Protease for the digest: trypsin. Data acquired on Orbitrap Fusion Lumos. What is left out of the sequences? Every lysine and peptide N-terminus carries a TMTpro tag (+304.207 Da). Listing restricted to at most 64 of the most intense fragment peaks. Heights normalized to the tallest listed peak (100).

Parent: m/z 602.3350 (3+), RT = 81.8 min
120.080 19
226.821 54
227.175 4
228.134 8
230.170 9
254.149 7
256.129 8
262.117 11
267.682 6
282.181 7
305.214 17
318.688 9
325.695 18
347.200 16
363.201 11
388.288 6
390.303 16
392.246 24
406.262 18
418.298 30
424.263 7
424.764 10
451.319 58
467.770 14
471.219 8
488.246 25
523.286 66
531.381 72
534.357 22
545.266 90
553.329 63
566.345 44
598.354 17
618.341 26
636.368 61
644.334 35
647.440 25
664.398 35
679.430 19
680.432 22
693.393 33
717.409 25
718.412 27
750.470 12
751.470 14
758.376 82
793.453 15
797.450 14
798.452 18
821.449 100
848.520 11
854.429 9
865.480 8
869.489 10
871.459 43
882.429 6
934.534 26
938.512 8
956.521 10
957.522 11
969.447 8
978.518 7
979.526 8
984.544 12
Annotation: internal-LL 227.175; internal-LN 228.134; internal-VGP 254.149; tag ion 305.214; b1 392.246; y4-NH3 471.219; y4 488.246; b2 523.286; y5 545.266; b3 636.368; y6 644.334; b4 693.393; y7 758.376; a5 793.453; b5 821.449; y8-NH3 854.429; y8 871.459; b6 934.534; y9 984.544
Proposed peptide: SMIGQLLNVGPSER (0.99)
Elemental formula: C71[13C]7H134N20[15N]2O24S; Share of listed intensity explained: 43%; Bonds covered: 10 of 13; Measured neutral mass: 1803.983 Da; Order not fixed by the main ion series: P11-R14